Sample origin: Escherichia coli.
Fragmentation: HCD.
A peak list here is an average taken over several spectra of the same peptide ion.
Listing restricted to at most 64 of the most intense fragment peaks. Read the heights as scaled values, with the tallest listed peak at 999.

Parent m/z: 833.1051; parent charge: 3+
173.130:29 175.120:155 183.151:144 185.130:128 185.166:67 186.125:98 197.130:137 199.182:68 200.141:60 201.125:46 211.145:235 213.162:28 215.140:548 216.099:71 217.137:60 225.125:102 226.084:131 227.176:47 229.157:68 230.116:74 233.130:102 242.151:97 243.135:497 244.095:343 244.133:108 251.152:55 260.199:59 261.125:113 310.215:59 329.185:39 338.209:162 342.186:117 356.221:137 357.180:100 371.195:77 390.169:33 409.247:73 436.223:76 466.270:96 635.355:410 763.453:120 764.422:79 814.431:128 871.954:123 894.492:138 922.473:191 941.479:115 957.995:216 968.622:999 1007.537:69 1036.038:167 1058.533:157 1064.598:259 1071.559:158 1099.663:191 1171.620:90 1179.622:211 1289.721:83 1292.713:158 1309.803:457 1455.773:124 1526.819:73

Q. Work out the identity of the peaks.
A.
mz,ion
215.140,a2
243.135,b2
635.355,y5
1064.598,y9
957.995,y17 2+
1179.622,y10
922.473,y16 2+
1036.038,y19 2+
338.209,b3-H2O
1071.559,y20 2+
1292.713,y11
175.120,y1
894.492,y7
356.221,b3
185.130,LA internal
814.431,y14 2+
1455.773,y12
871.954,y15 2+
763.453,y6
261.125,PY internal
225.125,b2-H2O
233.130,PY-CO internal
242.151,LAG internal
466.270,b5-H2O
1526.819,y13
409.247,b4-H2O
199.182,LL-CO internal
227.176,LL internal
201.125,LS internal
329.185,GVAT internal
173.130,LS-CO internal

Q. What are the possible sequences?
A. ELLAGVATN(+0.98)TAYLDGLMKPYLSR
Estimated confidence: 0.99

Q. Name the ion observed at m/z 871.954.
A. Peak m/z 871.954 -> y15 2+: the last 15 residues (NTAYLDGLMKPYLSR), charge 2+.

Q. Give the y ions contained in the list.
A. y1, y5, y6, y7, y9, y10, y11, y12, y13, y14, y15, y16, y17, y19 and y20.